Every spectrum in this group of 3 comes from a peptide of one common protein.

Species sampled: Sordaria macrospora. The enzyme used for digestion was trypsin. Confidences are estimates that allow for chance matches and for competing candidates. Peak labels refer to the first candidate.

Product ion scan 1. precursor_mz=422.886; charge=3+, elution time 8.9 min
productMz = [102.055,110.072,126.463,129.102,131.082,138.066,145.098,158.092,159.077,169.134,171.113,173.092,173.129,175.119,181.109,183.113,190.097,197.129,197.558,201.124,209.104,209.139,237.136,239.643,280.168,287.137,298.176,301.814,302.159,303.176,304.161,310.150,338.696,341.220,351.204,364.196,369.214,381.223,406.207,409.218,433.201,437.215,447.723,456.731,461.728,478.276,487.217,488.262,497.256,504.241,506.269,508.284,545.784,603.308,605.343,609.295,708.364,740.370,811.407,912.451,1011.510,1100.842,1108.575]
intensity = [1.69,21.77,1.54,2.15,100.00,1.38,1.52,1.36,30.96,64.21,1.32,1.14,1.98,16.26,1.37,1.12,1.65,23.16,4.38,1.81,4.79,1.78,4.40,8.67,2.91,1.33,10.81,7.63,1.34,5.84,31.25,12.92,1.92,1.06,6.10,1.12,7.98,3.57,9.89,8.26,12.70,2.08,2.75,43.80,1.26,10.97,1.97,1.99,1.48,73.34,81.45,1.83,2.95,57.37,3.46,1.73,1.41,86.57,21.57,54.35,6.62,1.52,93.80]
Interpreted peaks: 175.119 [y1 +R], 304.161 [y2 +E], 433.201 [y3 +E], 504.241 [y4 +A], 603.308 [y5 +V], 302.159 [y5++], 740.370 [y6 +H], 811.407 [y7 +A], 406.207 [y7++], 912.451 [y8 +T], 456.731 [y8++], 506.269 [y9++ +V], 1108.575 [y10 +P], 159.077 [b2 +SA], 158.092 [y1-NH3], 287.137 [y2-NH3], 487.217 [y4-NH3], 447.723 [y8-H2O++], 497.256 [y9-H2O++], 545.784 [y10-H2O++], 131.082 [a2], 145.098 [int TA-CO], 169.134 [int PV-CO], 171.113 [int VA], 173.092 [int TA], 173.129 [int VT-CO], 181.109 [int AH-CO], 183.113 [int VT-H2O], 197.129 [int PV], 201.124 [int VT], 209.104 [int AH], 209.139 [int HV-CO], 237.136 [int HV], 280.168 [int PVT-H2O], 298.176 [int PVT], 310.150 [int TAH], 369.214 [int APVT], 409.218 [int VTAH], 437.215 [int HVAE], 605.343 [int PVTAHV], 102.055 [immonium E], 110.072 [immonium H]
Interpretation: SAPVTAHVAEER
Certainty: 0.99

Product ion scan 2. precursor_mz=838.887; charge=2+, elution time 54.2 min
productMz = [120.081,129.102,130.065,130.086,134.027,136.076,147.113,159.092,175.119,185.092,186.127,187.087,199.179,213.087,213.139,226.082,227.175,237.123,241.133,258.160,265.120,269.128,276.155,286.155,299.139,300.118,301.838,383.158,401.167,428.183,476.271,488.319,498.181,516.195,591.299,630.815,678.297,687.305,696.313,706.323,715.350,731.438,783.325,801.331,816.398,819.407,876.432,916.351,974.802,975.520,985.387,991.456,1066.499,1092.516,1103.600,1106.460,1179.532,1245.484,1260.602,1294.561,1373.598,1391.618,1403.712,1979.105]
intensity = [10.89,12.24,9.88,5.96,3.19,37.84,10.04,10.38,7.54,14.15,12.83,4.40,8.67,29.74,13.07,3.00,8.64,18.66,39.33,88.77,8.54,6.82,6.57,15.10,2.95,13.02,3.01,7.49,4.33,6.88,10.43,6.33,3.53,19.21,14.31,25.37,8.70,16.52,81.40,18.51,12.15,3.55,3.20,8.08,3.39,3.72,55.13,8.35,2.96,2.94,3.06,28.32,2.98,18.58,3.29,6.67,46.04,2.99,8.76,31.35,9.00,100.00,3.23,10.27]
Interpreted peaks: 147.113 [y1 +K], 276.155 [y2 +E], 476.271 [y4 +SL], 591.299 [y5 +D], 706.323 [y6 +D], 819.407 [y7 +L], 876.432 [y8 +G], 991.456 [y9 +D], 1092.516 [y10 +T], 1179.532 [y11 +S], 1294.561 [y12 +D], 1391.618 [y13 +P], 696.313 [y13++], 286.155 [b2 +WV], 801.331 [b7], 129.102 [y1-H2O], 130.086 [y1-NH3], 1373.598 [y13-H2O], 687.305 [y13-H2O++], 783.325 [b7-H2O], 258.160 [a2], 185.092 [int PD-CO], 213.087 [int PD], 300.118 [int PDS], 401.167 [int PDST], 516.195 [int PDSTD], 159.092 [immonium W]
Interpretation: WVPDSTDGLDDSLEK
Certainty: 0.99

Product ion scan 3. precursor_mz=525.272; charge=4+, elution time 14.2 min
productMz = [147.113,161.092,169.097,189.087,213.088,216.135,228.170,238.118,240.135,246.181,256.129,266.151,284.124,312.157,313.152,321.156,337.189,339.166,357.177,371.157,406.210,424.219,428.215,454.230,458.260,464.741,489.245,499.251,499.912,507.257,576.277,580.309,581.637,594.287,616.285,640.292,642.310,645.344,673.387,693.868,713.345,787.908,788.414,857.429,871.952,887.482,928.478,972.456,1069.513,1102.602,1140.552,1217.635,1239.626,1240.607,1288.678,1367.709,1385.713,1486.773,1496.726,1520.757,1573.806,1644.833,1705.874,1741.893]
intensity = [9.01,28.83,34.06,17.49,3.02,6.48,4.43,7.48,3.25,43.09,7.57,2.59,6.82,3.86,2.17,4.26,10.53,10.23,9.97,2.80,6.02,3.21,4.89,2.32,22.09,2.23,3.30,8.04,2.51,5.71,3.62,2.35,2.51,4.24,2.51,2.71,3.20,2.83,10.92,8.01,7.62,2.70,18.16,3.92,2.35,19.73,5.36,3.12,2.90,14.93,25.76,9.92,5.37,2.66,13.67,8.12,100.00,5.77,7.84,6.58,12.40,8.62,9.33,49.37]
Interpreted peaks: 147.113 [y1 +K], 246.181 [y2 +V], 458.260 [y4 +PD], 673.387 [y6 +SK], 788.414 [y7 +D], 887.482 [y8 +V], 1102.602 [y10 +SK], 1217.635 [y11 +D], 1288.678 [y12 +A], 1385.713 [y13 +P], 1486.773 [y14 +T], 1573.806 [y15 +S], 1644.833 [y16 +A], 1741.893 [y17 +P], 189.087 [b2 +TS], 357.177 [b4 +PA], 454.230 [b5 +P], 713.345 [b8 +AST], 228.170 [y2-H2O], 1367.709 [y13-H2O], 339.166 [b4-H2O], 507.257 [b6-H2O], 594.287 [b7-H2O], 161.092 [a2], 169.097 [int PA], 213.088 [int PD], 216.135 [int SK], 238.118 [int SPA-H2O], 240.135 [int APA], 256.129 [int SPA], 266.151 [int PAP], 284.124 [int PAD], 312.157 [int PDV], 337.189 [int PAPA], 371.157 [int PADS], 424.219 [int PAPAS], 428.215 [int DSKP], 499.251 [int PADSK]
Interpretation: TSPAPASTPADSKVDSKPDVK
Certainty: 0.99

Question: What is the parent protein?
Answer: LsmAD domain-containing protein (SMACR_04147, A0A8S8ZR90).

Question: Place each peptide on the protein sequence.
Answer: WVPDSTDGLDDSLEK (64-78), SAPVTAHVAEER (134-145), TSPAPASTPADSKVDSKPDVK (232-252).

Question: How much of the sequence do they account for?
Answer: 5% of the protein: 48 of 895 residues.